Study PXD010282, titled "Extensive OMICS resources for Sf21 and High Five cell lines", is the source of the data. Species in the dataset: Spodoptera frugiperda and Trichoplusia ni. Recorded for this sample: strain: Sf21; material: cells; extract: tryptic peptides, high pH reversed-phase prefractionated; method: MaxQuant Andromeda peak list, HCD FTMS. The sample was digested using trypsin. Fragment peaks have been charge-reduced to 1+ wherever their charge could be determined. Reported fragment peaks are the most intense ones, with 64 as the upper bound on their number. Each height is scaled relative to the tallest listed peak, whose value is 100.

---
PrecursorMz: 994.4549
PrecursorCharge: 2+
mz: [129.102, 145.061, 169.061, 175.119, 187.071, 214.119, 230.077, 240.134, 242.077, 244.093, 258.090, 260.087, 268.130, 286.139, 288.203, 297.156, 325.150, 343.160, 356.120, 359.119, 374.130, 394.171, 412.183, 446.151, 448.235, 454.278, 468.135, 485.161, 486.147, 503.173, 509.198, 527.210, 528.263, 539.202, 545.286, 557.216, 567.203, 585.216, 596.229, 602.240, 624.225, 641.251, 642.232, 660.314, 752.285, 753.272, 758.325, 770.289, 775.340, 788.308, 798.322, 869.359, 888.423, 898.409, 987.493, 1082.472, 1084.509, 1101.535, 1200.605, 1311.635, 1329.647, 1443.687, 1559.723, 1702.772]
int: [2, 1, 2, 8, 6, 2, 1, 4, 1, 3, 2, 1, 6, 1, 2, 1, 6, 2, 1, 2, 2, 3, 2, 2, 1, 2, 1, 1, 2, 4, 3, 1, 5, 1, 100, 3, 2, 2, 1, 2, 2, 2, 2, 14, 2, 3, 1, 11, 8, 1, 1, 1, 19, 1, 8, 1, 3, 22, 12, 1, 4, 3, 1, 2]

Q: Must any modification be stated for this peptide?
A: Yes. What should be reported: carbamidomethylation on C16.

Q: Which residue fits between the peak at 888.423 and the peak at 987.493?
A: Observed 99.070, residue mass 99.068, matched to valine (V).

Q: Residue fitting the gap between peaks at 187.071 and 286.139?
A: The gap comes to 99.068. The residue that fits is valine (V), residue mass 99.068.

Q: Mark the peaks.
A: 145.06 [int. GS], 169.06 [b2-18], 175.12 [y1], 187.07 [b2], 214.12 [int. VN], 230.08 [int. DN], 242.08 [int. GSD-18], 244.09 [int. NE], 258.09 [int. PC[+57.0215]], 260.09 [int. GSD], 268.13 [b3-18], 286.14 [b3], 288.20 [y2], 325.15 [b4-18], 343.16 [b4], 359.12 [int. DNE], 374.13 [int. GSDN], 412.18 [b5-18], 446.15 [int. SDNE], 448.24 [y3], 527.21 [b6-18], 528.26 [y4-17], 545.29 [y4], 641.25 [b7-18], 642.23 [b7-17], 660.31 [y5], 770.29 [b8-18], 775.34 [y6], 788.31 [b8], 869.36 [b9-18], 888.42 [y7], 987.49 [y8], 1082.47 [b11-18], 1084.51 [y9-17], 1101.54 [y9], 1200.61 [y10], 1311.64 [y11-18], 1329.65 [y11], 1443.69 [y12], 1702.77 [y15]

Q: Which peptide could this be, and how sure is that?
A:
* EGVGSDNEVNVLDDPC[+57.0215]LR	very high

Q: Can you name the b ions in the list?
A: b2, b3, b4 and b8.

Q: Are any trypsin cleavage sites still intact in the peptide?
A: No, none.

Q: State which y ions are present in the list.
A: y1, y2, y3, y4, y5, y6, y7, y8, y9, y10, y11, y12 and y15.

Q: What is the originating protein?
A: SPARC (LOC118269687, A0A9R0D5F5, Spodoptera frugiperda), residues 87 to 104 (other genes whose proteins hold it: 1).